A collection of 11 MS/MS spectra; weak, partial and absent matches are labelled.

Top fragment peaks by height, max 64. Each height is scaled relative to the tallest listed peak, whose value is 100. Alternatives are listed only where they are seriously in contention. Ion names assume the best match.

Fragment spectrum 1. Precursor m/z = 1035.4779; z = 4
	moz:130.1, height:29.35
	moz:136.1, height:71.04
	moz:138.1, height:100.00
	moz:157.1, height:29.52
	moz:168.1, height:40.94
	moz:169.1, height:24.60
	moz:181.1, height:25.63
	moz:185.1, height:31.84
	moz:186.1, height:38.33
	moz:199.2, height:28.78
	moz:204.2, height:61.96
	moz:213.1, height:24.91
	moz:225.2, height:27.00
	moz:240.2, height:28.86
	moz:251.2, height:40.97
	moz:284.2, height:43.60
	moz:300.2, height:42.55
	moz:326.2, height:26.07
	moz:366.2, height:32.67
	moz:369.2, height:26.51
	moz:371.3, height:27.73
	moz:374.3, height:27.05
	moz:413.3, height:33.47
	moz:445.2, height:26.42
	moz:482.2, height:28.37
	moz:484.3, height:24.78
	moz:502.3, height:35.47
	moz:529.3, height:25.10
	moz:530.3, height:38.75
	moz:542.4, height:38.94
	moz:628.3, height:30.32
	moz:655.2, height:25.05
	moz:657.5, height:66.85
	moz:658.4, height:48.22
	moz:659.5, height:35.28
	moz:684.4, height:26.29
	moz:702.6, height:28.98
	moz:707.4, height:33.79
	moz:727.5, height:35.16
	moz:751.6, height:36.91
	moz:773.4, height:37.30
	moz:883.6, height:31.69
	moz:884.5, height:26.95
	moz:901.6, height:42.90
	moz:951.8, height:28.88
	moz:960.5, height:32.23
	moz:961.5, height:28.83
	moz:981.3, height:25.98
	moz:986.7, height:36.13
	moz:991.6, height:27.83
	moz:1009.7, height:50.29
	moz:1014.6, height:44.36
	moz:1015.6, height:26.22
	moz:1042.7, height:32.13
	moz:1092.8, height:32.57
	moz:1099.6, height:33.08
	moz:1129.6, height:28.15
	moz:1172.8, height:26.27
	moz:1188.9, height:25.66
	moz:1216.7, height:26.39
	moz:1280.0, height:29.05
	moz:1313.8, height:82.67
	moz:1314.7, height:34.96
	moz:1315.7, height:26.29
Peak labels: none
Peptide candidates: not identified

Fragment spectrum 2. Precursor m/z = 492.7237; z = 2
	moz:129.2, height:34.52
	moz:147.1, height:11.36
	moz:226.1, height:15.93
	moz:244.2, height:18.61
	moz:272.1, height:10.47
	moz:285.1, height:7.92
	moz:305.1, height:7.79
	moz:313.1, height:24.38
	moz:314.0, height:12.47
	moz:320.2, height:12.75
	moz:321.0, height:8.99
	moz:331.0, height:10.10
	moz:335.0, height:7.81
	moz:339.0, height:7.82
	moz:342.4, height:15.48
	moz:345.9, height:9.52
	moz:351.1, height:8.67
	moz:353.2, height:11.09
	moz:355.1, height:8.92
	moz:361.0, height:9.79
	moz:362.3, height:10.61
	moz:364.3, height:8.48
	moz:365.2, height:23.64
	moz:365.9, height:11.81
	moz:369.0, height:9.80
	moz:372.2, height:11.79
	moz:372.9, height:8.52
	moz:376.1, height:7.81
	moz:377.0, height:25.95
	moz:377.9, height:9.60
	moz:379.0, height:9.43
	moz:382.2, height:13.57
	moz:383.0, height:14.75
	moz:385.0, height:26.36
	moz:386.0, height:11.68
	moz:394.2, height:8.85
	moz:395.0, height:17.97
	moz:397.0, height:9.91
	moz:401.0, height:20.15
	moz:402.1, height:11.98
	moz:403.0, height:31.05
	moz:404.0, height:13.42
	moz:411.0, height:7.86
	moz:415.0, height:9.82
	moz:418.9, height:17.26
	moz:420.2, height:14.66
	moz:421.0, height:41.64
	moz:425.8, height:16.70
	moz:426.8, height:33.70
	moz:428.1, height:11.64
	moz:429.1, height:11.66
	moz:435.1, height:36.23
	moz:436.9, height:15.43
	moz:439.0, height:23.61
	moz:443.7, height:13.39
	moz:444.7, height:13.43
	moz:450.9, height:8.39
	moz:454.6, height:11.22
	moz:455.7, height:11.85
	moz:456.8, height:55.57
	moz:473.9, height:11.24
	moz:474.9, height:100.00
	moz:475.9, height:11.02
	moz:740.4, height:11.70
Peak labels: none
Peptide candidates: not identified

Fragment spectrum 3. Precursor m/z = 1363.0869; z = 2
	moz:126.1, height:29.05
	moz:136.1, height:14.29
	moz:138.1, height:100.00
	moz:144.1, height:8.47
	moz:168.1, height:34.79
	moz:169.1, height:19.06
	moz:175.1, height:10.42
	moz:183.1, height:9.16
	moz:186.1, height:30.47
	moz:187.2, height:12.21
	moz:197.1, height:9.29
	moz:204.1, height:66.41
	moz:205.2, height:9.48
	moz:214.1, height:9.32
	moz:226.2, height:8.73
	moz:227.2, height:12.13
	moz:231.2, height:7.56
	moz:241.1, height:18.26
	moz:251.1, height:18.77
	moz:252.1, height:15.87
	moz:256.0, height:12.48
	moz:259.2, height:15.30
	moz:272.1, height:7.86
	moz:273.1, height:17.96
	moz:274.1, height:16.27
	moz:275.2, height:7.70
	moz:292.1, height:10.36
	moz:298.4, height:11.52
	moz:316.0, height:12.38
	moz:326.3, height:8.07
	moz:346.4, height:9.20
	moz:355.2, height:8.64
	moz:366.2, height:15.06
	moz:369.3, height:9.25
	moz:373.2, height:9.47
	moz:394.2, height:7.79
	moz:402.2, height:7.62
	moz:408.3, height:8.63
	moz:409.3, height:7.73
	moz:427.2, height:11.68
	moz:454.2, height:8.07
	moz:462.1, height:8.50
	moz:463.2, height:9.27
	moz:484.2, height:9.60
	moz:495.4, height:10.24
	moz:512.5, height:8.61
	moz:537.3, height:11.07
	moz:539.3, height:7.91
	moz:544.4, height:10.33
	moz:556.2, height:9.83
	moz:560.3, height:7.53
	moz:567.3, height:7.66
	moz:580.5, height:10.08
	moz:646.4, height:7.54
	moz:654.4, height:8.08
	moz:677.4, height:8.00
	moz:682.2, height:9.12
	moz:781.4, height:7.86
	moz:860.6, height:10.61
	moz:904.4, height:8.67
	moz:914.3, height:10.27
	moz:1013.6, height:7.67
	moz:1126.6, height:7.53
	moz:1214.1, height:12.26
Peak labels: none
Peptide candidates: unidentified

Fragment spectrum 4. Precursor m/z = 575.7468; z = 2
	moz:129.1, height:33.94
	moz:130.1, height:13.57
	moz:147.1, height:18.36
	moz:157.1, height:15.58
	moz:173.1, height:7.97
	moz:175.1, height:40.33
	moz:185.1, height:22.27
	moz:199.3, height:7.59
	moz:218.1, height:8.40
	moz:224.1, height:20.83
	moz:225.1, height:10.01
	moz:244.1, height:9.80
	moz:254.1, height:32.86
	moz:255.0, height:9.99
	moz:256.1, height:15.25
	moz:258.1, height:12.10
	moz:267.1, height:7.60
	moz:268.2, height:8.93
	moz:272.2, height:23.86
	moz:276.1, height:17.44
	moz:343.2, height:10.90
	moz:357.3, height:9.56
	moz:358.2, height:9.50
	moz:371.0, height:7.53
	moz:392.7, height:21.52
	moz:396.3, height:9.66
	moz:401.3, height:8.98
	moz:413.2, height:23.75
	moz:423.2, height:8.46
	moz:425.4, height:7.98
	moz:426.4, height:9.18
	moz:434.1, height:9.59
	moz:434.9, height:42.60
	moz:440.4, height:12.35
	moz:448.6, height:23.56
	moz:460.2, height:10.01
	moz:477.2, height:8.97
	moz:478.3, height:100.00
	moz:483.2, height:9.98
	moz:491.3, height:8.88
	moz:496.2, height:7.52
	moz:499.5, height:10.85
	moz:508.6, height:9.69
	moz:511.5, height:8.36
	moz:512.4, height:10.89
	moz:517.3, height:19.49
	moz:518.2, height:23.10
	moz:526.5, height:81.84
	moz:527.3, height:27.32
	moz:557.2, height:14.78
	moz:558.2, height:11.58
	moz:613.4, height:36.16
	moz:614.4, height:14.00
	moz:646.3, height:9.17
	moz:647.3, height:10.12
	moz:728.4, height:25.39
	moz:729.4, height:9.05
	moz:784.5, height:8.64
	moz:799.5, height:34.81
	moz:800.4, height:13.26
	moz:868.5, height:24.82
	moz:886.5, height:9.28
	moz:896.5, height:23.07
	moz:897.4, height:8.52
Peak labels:
y1 +R	175.1
y2 +T	276.1
y3 +H	413.2
y5 +SI	613.4
y6 +D	728.4
y7 +A	799.5
b2 +SP	185.1
b4 +S(ph)A	423.2
y8-H3PO4	868.5
y8-H3PO4++	434.9
b3-H3PO4	254.1
a2 or y1-H2O	157.1
y5 isotope	614.4
y6 isotope	729.4
y7 isotope	800.4
Peptide candidates:
1. SPS(ph)ADSIHTR (strong, 95%)
Chemical formula: C43H72N15O20P
Precursor mass error: -2.2 ppm

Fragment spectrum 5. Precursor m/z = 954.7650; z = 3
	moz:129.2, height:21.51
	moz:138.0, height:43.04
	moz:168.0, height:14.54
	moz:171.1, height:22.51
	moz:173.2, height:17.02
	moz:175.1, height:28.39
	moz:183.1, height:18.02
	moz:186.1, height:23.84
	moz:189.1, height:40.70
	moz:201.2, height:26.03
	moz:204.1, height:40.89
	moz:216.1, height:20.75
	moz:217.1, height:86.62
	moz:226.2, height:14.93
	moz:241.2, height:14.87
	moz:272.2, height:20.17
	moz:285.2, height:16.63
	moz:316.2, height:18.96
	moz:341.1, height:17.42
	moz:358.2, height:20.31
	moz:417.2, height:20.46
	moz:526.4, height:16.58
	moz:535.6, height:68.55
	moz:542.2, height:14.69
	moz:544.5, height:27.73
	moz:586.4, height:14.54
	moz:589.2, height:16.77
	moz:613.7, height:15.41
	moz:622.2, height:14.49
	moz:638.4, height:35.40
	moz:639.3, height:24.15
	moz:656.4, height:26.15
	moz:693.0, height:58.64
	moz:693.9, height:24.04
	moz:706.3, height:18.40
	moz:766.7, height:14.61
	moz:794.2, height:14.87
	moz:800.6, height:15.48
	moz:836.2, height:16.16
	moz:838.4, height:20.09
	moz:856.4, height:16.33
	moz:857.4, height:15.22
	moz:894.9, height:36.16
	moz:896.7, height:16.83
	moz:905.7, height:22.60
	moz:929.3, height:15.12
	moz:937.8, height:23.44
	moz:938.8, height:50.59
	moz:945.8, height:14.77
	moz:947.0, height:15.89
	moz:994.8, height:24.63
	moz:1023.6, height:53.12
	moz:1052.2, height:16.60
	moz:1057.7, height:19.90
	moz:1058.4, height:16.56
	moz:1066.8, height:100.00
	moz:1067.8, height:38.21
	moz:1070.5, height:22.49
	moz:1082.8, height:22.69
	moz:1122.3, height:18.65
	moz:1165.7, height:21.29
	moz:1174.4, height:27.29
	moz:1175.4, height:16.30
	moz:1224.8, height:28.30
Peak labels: none
Peptide candidates: unassigned

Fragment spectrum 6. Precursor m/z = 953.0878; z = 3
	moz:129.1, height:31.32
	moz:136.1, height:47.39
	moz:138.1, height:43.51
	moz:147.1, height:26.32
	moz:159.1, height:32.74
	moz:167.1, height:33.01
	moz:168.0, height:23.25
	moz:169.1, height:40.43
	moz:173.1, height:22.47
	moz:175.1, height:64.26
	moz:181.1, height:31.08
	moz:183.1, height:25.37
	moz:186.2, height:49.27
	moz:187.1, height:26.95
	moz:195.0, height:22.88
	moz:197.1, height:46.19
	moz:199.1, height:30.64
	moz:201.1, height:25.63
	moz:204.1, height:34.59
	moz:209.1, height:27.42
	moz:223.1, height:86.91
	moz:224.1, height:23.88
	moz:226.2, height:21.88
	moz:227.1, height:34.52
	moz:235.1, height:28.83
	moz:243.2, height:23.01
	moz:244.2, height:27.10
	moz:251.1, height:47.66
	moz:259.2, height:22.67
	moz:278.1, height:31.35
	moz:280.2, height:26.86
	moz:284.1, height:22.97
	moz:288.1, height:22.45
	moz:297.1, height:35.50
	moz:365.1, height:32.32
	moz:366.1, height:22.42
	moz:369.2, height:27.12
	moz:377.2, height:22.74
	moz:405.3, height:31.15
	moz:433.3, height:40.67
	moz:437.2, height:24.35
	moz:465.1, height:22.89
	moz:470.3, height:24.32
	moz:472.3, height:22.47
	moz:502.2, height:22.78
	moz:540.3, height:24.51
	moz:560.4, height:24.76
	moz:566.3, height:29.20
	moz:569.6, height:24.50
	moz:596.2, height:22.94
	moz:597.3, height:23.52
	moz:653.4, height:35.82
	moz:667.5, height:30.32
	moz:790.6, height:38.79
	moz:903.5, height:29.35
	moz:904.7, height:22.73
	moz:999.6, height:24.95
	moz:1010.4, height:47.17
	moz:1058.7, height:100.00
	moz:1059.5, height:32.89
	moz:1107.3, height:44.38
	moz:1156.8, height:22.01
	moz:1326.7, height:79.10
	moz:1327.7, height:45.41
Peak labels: none
Peptide candidates: no confident match

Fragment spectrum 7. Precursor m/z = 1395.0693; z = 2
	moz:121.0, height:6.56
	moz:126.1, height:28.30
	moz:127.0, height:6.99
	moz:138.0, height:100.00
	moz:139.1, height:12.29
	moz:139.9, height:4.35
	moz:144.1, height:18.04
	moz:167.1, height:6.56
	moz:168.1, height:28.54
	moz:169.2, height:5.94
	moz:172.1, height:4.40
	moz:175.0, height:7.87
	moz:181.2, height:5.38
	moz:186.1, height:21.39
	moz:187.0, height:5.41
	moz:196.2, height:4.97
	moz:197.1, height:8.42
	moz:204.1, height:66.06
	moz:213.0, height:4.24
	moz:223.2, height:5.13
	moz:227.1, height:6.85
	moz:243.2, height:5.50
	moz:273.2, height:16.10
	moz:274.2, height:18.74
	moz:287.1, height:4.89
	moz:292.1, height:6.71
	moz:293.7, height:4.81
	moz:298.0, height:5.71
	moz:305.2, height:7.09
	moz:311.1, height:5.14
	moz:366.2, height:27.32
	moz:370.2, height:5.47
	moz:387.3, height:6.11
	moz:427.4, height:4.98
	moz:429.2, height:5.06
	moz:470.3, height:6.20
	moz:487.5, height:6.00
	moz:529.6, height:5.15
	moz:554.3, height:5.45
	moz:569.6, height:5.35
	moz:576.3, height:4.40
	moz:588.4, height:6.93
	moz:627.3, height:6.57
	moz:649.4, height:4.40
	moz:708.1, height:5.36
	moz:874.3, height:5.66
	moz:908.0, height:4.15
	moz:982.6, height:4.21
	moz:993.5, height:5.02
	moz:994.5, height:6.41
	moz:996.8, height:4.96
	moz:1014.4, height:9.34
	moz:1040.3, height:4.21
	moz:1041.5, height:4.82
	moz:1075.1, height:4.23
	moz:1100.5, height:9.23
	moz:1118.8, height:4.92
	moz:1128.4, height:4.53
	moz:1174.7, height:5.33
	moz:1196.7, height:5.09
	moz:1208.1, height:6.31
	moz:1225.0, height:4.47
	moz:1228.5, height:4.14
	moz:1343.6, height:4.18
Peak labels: none
Peptide candidates: unidentified

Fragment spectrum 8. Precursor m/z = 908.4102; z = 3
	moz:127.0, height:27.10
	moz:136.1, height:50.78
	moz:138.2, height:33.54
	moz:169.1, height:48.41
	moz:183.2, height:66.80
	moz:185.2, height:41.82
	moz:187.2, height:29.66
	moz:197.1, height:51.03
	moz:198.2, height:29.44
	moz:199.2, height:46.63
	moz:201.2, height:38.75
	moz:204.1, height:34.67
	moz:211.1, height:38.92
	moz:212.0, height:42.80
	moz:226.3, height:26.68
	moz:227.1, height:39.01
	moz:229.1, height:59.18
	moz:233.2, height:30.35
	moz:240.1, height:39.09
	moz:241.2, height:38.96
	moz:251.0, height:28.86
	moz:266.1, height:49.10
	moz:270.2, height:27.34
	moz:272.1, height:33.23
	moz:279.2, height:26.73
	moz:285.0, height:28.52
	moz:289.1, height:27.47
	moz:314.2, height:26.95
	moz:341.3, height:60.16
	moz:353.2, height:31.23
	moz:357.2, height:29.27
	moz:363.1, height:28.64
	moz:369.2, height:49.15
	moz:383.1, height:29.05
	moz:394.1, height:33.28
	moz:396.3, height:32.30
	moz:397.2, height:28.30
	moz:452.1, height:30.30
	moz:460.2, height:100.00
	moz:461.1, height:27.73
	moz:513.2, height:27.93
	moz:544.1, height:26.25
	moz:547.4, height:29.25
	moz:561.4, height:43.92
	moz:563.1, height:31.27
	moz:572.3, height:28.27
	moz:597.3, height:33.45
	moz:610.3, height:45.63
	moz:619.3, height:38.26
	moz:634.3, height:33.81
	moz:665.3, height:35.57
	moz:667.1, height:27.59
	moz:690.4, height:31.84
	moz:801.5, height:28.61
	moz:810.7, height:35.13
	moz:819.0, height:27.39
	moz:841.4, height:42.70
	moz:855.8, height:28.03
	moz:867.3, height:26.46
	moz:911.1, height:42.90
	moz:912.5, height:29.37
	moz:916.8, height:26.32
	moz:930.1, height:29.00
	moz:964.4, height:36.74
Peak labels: none
Peptide candidates: none found

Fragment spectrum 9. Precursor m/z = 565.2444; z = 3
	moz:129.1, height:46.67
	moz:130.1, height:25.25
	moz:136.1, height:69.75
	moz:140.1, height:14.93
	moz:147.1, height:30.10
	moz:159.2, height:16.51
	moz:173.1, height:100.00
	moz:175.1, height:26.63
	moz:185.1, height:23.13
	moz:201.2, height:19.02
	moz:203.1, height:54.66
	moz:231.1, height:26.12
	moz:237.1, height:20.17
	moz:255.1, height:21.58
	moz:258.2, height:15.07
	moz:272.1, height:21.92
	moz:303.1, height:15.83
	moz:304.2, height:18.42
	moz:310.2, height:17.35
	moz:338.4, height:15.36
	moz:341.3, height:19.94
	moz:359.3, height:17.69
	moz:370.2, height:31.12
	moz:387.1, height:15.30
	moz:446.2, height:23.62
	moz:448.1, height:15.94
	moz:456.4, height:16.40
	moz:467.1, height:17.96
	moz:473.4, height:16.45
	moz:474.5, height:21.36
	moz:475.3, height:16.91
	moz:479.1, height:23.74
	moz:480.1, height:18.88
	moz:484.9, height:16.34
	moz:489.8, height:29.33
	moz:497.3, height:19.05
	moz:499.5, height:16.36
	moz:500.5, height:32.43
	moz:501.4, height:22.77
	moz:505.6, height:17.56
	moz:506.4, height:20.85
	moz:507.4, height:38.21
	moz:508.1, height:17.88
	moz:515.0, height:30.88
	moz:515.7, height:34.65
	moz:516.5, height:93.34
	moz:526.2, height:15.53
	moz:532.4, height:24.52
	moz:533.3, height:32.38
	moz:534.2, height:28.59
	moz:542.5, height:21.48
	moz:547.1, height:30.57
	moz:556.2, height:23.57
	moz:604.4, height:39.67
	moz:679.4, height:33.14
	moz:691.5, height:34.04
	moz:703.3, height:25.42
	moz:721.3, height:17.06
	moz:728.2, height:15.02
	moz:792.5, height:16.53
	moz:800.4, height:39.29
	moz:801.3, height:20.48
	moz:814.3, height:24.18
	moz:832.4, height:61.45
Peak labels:
y1 +R	175.1
y2 +P	272.1
y3 +S	359.3
y4 +S	446.2
y5 +S	533.3
y6 +A	604.4
y7 +S	691.5
y8 +T	792.5
y3-H2O	341.3
b7-H2O	721.3
b11-H3PO4++	532.4
b4-H3PO4 or b7++	370.2
Y immonium	136.1
Peptide candidates:
1. SRGS(ph)PSSYTSASSSPR (weak, 50%)
2. SRGSPS(ph)SYTSASSSPR (very weak, 20%)
3. S(ph)RGSPSSYTSASSSPR (very weak, 15%)
4. SRGSPSS(ph)YTSASSSPR (very weak, 15%)
Localization is not certain.

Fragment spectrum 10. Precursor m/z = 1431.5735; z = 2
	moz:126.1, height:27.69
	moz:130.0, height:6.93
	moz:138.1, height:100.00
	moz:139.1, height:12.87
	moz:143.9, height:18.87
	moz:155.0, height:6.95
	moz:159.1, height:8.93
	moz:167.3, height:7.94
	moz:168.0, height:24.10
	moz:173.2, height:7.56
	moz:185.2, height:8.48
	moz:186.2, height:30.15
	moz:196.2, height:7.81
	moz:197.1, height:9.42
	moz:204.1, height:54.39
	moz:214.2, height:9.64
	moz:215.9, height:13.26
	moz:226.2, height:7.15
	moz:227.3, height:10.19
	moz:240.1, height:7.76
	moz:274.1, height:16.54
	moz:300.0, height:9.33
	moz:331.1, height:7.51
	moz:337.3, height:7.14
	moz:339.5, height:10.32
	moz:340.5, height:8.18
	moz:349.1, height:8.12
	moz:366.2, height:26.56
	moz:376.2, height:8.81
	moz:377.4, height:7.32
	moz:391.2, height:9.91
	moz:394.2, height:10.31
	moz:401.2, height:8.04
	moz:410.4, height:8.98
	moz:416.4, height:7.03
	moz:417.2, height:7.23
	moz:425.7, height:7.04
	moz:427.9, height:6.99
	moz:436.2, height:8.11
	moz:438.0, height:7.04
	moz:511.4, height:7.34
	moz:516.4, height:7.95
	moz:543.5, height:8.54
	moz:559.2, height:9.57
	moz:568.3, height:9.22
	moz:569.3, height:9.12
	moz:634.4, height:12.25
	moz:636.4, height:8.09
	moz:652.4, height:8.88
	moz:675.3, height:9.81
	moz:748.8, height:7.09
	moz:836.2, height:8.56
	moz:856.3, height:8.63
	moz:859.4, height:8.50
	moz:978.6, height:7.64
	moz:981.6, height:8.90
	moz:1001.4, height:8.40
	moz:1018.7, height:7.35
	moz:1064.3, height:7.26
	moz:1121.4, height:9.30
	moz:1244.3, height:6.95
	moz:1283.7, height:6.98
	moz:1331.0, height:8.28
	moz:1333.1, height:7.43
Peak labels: none
Peptide candidates: no reliable match

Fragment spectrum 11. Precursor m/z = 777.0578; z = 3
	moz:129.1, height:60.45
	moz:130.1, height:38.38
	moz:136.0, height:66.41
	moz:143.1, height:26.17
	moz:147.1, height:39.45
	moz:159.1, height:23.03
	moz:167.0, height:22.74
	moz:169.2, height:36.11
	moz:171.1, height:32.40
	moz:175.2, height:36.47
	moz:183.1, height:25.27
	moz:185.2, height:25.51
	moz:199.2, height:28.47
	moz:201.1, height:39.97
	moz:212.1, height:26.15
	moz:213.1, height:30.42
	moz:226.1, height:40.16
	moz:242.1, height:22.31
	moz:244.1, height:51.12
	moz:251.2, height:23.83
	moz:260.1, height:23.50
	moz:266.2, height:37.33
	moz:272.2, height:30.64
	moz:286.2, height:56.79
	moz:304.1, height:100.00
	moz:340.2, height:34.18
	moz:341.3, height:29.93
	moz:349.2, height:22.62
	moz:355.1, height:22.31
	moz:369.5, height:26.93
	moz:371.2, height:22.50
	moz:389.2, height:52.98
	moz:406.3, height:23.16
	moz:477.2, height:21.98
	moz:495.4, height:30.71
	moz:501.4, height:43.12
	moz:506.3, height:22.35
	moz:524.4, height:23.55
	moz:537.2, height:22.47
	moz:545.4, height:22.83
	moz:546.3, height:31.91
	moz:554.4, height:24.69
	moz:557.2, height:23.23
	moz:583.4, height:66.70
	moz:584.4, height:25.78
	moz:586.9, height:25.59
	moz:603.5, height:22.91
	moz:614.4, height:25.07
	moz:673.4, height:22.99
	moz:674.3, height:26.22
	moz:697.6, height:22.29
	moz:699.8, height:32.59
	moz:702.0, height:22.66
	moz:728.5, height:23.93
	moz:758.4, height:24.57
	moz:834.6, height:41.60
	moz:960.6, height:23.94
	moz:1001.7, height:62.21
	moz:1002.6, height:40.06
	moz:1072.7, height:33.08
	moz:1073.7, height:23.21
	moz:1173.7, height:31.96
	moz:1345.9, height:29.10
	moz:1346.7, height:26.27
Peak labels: none
Peptide candidates: no reliable match

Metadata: The sample analysed here came from Mus musculus. Instrument | Orbitrap Fusion Lumos. The fragment scans are low resolution (about ±0.5 m/z).